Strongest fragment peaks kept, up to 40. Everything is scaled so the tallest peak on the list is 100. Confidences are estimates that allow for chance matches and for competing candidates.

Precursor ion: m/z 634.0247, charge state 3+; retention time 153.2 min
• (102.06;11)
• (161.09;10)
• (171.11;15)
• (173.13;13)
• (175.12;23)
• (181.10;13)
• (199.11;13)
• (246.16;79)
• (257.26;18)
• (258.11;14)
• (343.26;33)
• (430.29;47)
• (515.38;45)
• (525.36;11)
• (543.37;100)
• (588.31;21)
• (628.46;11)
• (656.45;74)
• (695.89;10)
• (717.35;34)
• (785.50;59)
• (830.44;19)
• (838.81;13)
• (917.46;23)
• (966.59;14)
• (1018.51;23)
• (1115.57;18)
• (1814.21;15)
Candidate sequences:
1) (tmt)-LSLLEPTSLEQVDAR, probability 99%
Modified residues: a TMT 6/10/11-plex tag on the N-terminus; Elemental formula: C80[13C]4H143N20[15N]O28; Monoisotopic mass: 1899.0516 Da; Precursor error: +0.4 ppm; From protein: Dynactin 2 (MGAL_10B003874, A0A8B6GFK9); Position in protein: 268-282; Organism: Mytilus galloprovincialis; Measured neutral mass: 1899.052 Da; Stretches of unproven order: Q11-V12
Marked peaks:
102.06,imm(E)
171.11,int. PT-CO
175.12,y1
181.10,y3^2
199.11,int. PT
246.16,y2
258.11,int. EQ
343.26,b1
430.29,b2
515.38,a3
525.36,b3-H2O
543.37,b3
588.31,y5
628.46,a4
656.45,b4
717.35,y6
785.50,b5
830.44,y7
917.46,y8
1018.51,y9
1115.57,y10

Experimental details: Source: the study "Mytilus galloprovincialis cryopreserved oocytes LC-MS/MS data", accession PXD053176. Sample species: Mytilus galloprovincialis. Conditions of this sample: material: oocytes; multiplexed conditions: seawater control, DMSO 1.5 M, ethylene glycol 1.5 M, each cryoprotectant with flash freezing or monitored slow freezing; fraction: 4. Digest: trypsin. Measured on LTQ Orbitrap Elite.